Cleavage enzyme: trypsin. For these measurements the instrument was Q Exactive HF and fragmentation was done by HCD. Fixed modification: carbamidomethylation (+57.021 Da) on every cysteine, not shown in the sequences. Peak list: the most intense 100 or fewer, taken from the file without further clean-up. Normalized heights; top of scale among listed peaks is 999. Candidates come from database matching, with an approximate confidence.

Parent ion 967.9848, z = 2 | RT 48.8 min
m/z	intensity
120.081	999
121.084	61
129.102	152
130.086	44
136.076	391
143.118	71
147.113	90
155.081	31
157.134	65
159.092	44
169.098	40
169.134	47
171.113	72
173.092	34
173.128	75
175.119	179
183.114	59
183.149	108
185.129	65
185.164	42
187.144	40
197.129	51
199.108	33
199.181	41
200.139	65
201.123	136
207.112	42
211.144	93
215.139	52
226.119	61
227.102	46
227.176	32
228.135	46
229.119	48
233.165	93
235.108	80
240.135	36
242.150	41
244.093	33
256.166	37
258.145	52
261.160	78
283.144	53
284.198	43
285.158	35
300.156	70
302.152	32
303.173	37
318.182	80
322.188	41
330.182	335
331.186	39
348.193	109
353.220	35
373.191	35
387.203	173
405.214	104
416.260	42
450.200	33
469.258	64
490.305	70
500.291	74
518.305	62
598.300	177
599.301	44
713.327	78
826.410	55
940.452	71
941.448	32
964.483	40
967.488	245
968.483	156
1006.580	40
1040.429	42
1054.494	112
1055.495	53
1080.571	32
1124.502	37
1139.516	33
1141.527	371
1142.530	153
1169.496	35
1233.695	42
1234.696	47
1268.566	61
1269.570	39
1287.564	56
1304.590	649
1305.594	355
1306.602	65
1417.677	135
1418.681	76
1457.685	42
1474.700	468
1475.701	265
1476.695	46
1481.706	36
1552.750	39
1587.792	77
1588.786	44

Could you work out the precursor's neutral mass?
1933.955 Da; that is (m/z − 1.00728) times 2.

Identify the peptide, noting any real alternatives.
LSFLGIYSNNLDEFFR, probability 99%

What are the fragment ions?
120.08 imm(F); 1304.59 y10; 1474.70 y12; 136.08 imm(Y); 1141.53 y9; 1305.59 y10 iso1; 330.18 b3-H2O; 1475.70 y12 iso1; 175.12 y1; 598.30 y4; 1142.53 y9 iso1; 201.12 b2; 1417.68 y11; 1054.49 y8; 348.19 b3; 405.21 internal SFLG; 233.17 internal FL-CO; 318.18 internal FLG; 235.11 internal SF; 713.33 y5; 261.16 internal FL; 1587.79 y13; 1418.68 y11 iso1; 173.13 a2; 500.29 b5-H2O; 171.11 internal LG; 143.12 internal LG-CO; 940.45 y7; 1306.60 y10 iso2; 200.14 internal NL-CO; 469.26 y3; 121.08 imm(F) iso1; 183.11 b2-H2O; 1287.56 y10-NH3; 826.41 y6; 1055.50 y8 iso1; 229.12 internal LD; 1476.70 y12 iso2; 228.14 internal NL; 599.30 y4 iso1; 1588.79 y13 iso1; 284.20 internal LGI; 207.11 internal SF-CO; 322.19 y2; 331.19 b3-H2O iso1; 1124.50 y9-NH3; 941.45 y7 iso1

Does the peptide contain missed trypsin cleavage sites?
The peptide contains none.

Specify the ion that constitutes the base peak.
The signal at m/z 120.081 is annotated imm(F): the immonium ion of phenylalanine.

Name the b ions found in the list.
b2 and b3.